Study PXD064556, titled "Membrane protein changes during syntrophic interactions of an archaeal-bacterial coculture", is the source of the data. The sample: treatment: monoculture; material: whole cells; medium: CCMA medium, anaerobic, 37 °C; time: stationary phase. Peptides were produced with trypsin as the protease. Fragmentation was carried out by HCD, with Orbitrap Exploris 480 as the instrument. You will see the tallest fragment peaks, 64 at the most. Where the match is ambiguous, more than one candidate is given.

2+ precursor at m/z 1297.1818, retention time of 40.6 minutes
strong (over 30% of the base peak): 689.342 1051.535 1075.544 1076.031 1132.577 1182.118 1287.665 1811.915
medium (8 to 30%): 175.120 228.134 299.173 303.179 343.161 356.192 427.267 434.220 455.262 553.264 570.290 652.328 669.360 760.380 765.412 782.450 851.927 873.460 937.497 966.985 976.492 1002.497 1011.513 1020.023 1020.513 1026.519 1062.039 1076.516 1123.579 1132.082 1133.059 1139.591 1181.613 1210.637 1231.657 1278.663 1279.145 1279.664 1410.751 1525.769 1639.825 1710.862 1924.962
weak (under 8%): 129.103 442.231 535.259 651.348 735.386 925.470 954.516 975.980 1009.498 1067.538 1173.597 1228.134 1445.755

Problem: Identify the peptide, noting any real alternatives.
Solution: NLAGVDVITANDLSAIH(ox)IAPGTMAGR
Certainty: almost certain
Close rivals: -

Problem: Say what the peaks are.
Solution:
175.120: y1
228.134: b2
299.173: b3
303.179: y3
343.161: internal NDL
356.192: b4
427.267: a5
434.220: y4
455.262: b5
535.259: y5
553.264: b6-NH3
570.290: b6
651.348: b7-H2O
652.328: b7-NH3
669.360: b7
689.342: y7
760.380: y8
765.412: b8-NH3
782.450: b8
873.460: y9
937.497: b10-NH3
954.516: b10
1009.498: y10-NH3
1026.519: y10
1051.535: b11-NH3
1139.591: y11
1181.613: b24++
1182.118: b24++ iso1
1210.637: y12
1231.657: y25-NH3++
1278.663: b13-H2O
1279.664: b13-NH3
1410.751: y14
1525.769: y15
1639.825: y16
1710.862: y17
1811.915: y18
1924.962: y19